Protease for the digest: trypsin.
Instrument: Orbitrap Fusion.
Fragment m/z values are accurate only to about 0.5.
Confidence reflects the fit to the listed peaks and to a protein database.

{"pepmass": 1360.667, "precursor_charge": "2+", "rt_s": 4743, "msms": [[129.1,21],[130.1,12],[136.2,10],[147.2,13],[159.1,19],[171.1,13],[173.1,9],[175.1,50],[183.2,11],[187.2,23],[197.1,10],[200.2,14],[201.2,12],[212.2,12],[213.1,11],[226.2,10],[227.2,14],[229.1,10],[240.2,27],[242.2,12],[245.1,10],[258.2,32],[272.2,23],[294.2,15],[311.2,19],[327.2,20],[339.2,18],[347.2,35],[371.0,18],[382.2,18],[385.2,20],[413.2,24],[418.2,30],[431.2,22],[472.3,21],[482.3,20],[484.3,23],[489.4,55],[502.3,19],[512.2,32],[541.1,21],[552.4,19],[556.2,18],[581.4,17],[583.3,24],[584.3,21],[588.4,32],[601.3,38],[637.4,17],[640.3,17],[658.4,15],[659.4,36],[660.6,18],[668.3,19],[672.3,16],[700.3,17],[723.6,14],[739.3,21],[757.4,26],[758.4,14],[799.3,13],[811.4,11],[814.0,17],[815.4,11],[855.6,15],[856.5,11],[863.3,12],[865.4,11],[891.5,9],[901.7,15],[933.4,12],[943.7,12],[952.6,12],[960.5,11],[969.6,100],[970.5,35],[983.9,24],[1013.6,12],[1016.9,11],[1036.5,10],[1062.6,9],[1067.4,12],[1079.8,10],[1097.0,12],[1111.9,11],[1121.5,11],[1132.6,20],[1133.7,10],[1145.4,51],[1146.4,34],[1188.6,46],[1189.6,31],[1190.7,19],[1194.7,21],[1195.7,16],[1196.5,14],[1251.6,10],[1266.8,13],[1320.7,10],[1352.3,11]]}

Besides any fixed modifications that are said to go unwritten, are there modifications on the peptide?
No, there is none to report.

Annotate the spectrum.
147.2 (y1 +K), 347.2 (y3 +AE), 418.2 (y4 +A), 489.4 (y5 +A), 588.4 (y6 +V), 659.4 (y7 +A), 969.6 (y10 +PNV), 1132.6 (y11 +Y), 1320.7 (y13 +TS), 171.1 (b2 +VA), 258.2 (b3 +S), 601.3 (b6 +VED), 700.3 (b7 +V), 757.4 (b8 +G), 129.1 (y1-H2O), 472.3 (y5-NH3), 240.2 (b3-H2O), 339.2 (b4-H2O), 583.3 (b6-H2O), 739.3 (b8-H2O), 672.3 (a7), 952.6 (y10-NH3 or b11-H2O), 136.2 (imm. Y), 660.6 (y7 13C), 1133.7 (y11 13C)

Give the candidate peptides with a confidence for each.
VASVEDVGVGGVDDTTSYPNVAVAAAEK
Confidence in the match: confident

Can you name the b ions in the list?
b2, b3, b6, b7 and b8.